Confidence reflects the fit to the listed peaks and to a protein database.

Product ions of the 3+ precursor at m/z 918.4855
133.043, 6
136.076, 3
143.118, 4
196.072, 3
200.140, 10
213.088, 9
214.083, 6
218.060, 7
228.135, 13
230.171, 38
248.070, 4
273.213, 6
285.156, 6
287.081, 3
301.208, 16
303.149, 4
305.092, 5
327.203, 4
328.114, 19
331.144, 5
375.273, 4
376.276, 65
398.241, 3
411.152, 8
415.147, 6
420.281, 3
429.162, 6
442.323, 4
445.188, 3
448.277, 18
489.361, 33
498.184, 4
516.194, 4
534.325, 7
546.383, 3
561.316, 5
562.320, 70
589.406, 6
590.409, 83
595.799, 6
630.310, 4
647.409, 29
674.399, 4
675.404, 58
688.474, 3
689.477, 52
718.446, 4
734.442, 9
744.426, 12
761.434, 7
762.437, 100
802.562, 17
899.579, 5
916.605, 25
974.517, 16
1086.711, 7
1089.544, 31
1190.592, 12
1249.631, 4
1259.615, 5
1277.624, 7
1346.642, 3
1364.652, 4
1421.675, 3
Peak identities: 133.043 [immonium C(cam)] | 200.140 [internal NI-CO] | 218.060 [internal C(+57.02)G] | 228.135 [internal NI] | 230.171 [whole tag] | 248.070 [internal SC(+57.02)] | 273.213 [a1] | 285.156 [internal GIN] | 287.081 [internal GSC(+57.02)-H2O] | 301.208 [b1] | 305.092 [internal GSC(+57.02)] | 327.203 [internal NLV] | 331.144 [internal C(+57.02)GI] | 376.276 [y1] | 398.241 [internal GINL] | 420.281 [a2] | 445.188 [internal C(+57.02)GIN] | 448.277 [b2] | 489.361 [y2] | 534.325 [a3] | 562.320 [b3] | 590.409 [y3] | 647.409 [a4] | 675.404 [b4] | 689.477 [y4] | 734.442 [a5] | 744.426 [b5-H2O] | 762.437 [b5] | 802.562 [y5] | 899.579 [y6-NH3] | 916.605 [y6] | 1086.711 [y8] | 1259.615 [b10-NH3] | 1346.642 [b11-NH3]
Suggested sequence: (+229.16)-AFNISPNDTSSGSC(+57.02)GINLVTLK(+229.16)
P(correct): 0.90
Formula: C113[13C]8H199N29[15N]2O39S | Theoretical neutral mass: 2752.4471 Da | Share of listed intensity explained: 78% | From protein: Lysosome-associated membrane glycoprotein 1 (Lamp1, P11438) | Observed mass: 2752.435 Da

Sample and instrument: Sample from Mus musculus. Sample conditions: strain: C57BL/6J; material: pancreatic islets.